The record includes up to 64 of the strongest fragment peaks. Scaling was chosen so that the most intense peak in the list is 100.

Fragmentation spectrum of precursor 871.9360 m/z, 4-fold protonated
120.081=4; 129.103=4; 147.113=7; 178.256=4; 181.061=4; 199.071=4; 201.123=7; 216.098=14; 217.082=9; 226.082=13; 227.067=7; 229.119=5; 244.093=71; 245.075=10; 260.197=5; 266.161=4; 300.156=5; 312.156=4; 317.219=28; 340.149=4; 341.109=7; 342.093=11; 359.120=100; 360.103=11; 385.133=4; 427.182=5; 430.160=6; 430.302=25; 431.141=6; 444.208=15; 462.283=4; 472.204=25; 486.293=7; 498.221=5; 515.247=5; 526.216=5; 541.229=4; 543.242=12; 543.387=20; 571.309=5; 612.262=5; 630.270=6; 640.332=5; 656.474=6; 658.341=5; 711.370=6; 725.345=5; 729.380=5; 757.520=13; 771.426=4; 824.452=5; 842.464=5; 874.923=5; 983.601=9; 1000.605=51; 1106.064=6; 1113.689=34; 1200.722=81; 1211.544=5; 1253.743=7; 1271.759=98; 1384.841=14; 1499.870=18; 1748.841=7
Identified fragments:
y1	147.11
y2	260.20
y4	486.29
y15	1748.84
y15²⁺	874.92
b2	245.08
b3	360.10
b4	431.14
y1-H2O	129.10
b2-H2O	227.07
b3-H2O	342.09
a2	217.08
F immonium	120.08
Proposed peptide: DEDAFIALGETLPVHKPPFEDSEYALNPEIK
Est. probability: 0.60
Neutral mass: 3483.715 Da
Further peaks fit a co-eluting peptide: NEDIASLQDTIIIGLK, charge 2, m/z 871.98; its peaks: b2 244.09, y3 317.22, b3 359.12, y4 430.30, b4 472.20, b5 543.24, y5 543.39, b6 630.27, y6 656.47, y7 757.52, y9 1000.61, y10 1113.69, y11 1200.72, y12 1271.76, y13 1384.84, y14 1499.87

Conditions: The sample derives from Moorella thermoacetica ATCC 39073. Proteomics of the Moorella thermoacetica-CdS photosynthetic biohybrid system, aiming to clarify electron transport, CO2 fixation and energy production. The sample: strain: ATCC 39073. The proteins had been digested by trypsin. Precursors were fragmented using HCD; instrument: Orbitrap Fusion Lumos.